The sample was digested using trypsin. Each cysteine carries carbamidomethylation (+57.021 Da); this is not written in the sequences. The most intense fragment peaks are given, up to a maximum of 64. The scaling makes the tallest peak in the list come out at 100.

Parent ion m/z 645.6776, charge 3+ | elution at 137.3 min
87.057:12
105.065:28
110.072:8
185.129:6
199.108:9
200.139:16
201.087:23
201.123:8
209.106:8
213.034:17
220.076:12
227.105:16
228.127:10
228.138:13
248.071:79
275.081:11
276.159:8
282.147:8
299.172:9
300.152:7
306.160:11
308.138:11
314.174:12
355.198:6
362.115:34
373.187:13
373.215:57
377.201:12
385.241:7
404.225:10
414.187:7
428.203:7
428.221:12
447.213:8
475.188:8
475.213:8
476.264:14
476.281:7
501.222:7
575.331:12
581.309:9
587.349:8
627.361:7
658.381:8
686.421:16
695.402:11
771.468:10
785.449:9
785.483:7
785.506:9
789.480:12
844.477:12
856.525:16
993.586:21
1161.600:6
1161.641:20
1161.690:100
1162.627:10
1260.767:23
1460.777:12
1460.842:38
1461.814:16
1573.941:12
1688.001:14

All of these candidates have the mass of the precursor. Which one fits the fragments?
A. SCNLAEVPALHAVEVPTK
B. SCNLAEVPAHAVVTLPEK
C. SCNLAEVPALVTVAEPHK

SCNLAEVPAHAVVTLPEK, option B. b and y ions that find a matching peak: 11 for A, 17 for B and 12 for C.

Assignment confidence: secure, 99%
Fragment annotation:
248.071 → b2
373.215 → y3
1460.842 → y14
362.115 → b3
1260.767 → y12
201.087 → internal AE
993.586 → y9
1161.641 → y11
686.421 → y6
856.525 → y8
227.105 → internal PE
200.139 → internal NL-CO
476.264 → internal PAHAV
1688.001 → y16
228.138 → internal NL
87.057 → imm. N
220.076 → a2
844.477 → y16 2+
1573.941 → y15
314.174 → internal LAE
377.201 → internal PAHA
428.221 → internal NLAE
575.331 → internal PAHAVV
275.081 → internal CN
306.160 → internal PAH
695.402 → y13 2+
1162.627 → y11 isotope
299.172 → internal NLA
199.108 → internal PE-CO
475.188 → b4
201.123 → internal VT
447.213 → a4
587.349 → y5
110.072 → imm. H
209.106 → internal AH
276.159 → y2
785.483 → y7
355.198 → y3-H2O
185.129 → internal LA